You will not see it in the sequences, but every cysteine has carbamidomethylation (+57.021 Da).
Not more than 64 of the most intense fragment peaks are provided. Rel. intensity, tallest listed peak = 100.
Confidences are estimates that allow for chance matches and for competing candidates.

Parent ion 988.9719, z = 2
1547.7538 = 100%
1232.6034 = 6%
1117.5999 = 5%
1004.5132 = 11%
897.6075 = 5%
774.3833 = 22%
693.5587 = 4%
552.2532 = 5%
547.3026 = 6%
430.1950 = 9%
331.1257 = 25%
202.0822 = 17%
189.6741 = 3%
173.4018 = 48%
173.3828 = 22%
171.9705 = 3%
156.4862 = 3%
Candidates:
1. NSEVPSMDLSEIQSWVR | probable
Formula: C84H133N23O30S; Calculated monoisotopic mass: 1975.9309 Da; Precursor error: -0.9 ppm; Share of listed intensity explained: 69%; Backbone bonds with an ion: 7 of 16; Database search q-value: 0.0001; Source protein: glycine dehydrogenase (aminomethyl-transferring) (gcvPB, A0A0D8FXH1); Protein positions: 42-58; Species: Ferrimicrobium acidiphilum; Observed mass: 1975.929 Da; Order not shown by the fragments: N1-S2, P5-M7, S10-Q13, S14-R17
Marked peaks:
mz,ion
202.0822,b2
331.1257,b3
430.1950,b4
547.3026,y4
774.3833,y13^2+
1004.5132,y8
1117.5999,y9
1232.6034,y10
1547.7538,y13

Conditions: This one is from Ferrimicrobium acidiphilum DSM 19497. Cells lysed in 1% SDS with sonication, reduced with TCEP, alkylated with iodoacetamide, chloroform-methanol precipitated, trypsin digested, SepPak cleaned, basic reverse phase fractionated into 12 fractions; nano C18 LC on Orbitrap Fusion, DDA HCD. Recorded for this sample: run type: fraction series; strain: DSM 19497; material: cells; fraction: basic reverse phase fraction 11. The peptides result from digestion with trypsin. Recorded with HCD fragmentation (instrument: Orbitrap Fusion).